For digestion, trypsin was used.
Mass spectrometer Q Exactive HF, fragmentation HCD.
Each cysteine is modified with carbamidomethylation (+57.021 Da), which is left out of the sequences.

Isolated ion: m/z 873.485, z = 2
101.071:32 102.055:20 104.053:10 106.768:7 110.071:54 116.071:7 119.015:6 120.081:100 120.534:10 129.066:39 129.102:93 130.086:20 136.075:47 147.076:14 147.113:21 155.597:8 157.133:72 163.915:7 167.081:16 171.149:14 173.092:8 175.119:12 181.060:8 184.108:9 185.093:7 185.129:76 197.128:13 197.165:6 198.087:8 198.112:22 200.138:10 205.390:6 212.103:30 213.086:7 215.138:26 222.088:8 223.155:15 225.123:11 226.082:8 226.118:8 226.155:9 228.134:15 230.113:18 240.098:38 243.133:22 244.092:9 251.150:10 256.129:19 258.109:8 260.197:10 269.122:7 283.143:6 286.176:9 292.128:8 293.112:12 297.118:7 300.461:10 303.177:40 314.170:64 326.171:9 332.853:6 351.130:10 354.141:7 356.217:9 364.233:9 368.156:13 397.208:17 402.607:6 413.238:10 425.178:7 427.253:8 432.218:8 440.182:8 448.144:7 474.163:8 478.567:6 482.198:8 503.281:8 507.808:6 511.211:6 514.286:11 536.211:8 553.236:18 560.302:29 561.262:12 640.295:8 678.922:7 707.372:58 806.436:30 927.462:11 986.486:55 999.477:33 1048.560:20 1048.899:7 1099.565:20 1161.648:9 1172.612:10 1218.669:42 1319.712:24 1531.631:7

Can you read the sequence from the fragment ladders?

The precursor has m/z 873.485 and charge 2+, which gives a neutral mass of 1744.955 Da.

y fragments, read from the C-terminus, starting with one water and one proton (19.018):
y1 147.113: +128.095 = K
y2 260.197: +113.084 = L/I
y4 503.281: +243.084 = tentatively D + Q, or E + N, or G + W, order unknown
y5 560.302: +57.021 = G
y6 707.372: +147.070 = F
y7 806.436: +99.064 = V
y(n) 1048.560: +242.124 = tentatively E + L/I, or K + N, order unknown
y(n) 1161.648: +113.088 = L/I
y(n) 1218.669: +57.021 = G
y(n) 1319.712: +101.043 = T
Remainder from the last y ion to MH+: 426.25 = a gap, not read here

b series, reading in from the N-terminus, initial value a proton (1.007):
b2 185.129: +184.122 = tentatively A + L/I, order unknown
b3 314.170: +129.041 = E
b4 427.253: +113.083 = L/I

Putting the steps together: [gap 184.122]ELTGL[gap 242.124]VFG[gap 243.084]LK. This is not a full sequence. L stands for leucine or isoleucine, which have the same mass.

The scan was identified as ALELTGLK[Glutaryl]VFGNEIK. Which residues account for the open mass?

AL accounts for the 184.122 gap (calc. 184.121).
K[Glutaryl] accounts for the 242.124 gap (calc. 242.127).
NE accounts for the 243.084 gap (calc. 243.086).
Peptide mass: 1744.961 Da (calculated).

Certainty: probable, 90%
Fragment matches:
mz,ion
102.06,imm E
120.08,imm F
129.10,y1-H2O
130.09,y1-NH3
147.11,y1
157.13,a2
185.13,b2
260.20,y2
286.18,a3
314.17,b3
356.22,internal-LEL
413.24,internal-GLK[Glutaryl]
427.25,b4
503.28,y4
514.29,internal-TGLK[Glutaryl]
560.30,y5
707.37,y6
806.44,y7
1048.56,y8
1161.65,y9
1218.67,y10
1319.71,y11